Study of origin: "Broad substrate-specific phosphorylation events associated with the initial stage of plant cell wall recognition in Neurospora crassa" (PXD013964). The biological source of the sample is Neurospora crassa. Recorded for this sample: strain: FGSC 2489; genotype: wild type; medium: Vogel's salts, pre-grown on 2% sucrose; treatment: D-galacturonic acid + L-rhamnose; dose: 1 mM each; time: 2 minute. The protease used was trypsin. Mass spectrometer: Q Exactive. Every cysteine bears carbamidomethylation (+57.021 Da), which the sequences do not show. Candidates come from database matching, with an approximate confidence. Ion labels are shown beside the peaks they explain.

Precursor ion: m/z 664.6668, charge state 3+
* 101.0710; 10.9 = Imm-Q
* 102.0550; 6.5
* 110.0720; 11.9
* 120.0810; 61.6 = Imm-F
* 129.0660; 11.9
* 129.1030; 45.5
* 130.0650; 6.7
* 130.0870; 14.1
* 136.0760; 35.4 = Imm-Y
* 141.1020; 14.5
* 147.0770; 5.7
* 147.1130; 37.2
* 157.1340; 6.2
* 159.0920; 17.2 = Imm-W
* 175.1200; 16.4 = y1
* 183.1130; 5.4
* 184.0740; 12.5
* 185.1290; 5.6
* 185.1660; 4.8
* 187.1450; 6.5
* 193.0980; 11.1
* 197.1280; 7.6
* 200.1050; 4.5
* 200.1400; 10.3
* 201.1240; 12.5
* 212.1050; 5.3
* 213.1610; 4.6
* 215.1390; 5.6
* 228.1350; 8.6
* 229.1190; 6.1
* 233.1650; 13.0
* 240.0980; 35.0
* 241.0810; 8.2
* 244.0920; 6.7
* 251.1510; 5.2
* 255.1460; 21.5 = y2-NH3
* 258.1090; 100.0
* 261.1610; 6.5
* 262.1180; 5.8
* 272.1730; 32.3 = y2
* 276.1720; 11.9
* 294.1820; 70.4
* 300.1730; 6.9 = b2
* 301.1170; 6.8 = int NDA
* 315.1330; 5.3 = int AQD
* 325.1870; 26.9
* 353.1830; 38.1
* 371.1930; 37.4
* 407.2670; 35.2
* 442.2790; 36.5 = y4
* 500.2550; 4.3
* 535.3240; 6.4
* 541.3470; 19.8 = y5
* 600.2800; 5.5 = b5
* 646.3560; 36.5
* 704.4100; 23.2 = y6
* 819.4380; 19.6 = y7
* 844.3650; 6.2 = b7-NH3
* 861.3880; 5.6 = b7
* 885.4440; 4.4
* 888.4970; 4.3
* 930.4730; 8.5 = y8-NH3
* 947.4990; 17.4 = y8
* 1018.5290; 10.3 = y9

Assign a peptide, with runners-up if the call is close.
LWNDAFNLAQDYVGIPR
P(correct): 99%
Other contenders: none found